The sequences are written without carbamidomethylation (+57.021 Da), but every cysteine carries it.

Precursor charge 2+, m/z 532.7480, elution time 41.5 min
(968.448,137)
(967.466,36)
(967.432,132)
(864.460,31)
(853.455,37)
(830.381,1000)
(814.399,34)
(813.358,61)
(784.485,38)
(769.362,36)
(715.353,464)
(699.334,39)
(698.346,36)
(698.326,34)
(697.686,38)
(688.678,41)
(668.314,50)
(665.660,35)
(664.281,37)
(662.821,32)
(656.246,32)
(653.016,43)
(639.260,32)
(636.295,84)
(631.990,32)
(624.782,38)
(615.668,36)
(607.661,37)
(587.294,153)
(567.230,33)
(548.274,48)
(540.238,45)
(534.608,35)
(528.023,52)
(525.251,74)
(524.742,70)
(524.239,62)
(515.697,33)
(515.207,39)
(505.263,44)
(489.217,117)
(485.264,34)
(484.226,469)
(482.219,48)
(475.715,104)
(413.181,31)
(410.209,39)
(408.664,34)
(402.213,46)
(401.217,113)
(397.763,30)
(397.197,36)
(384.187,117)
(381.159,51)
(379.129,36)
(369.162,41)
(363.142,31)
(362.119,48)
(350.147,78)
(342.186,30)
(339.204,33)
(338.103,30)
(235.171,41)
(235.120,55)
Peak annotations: 235.120 is b2, 350.147 is b3, 384.187 is y3-NH3, 401.217 is y3, 413.181 is int. WPE, 475.715 is y7-NH3++, 484.226 is y7++, 524.239 is prec-NH3++, 524.742 is prec-NH3++ M+1, 567.230 is int. HDQW, 587.294 is y4, 636.295 is a5, 664.281 is b5, 698.326 is y5-NH3, 715.353 is y5, 813.358 is y6-NH3, 830.381 is y6, 967.432 is y7
Proposed sequence: PHDQWPER
Confidence: 99%
Formula: C47H65N15O14
Monoisotopic mass: 1063.4835 Da
Backbone bonds with an ion: 5 of 7
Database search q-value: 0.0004
Termini: one end was not made by the enzyme
Order taken from the database: P6-R8

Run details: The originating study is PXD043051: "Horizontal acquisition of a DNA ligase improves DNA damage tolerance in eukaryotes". The origin of the sample is Adineta vaga. Sample conditions: material: whole animal soluble protein extract. Proteolysis: trypsin. For these measurements the instrument was timsTOF Pro.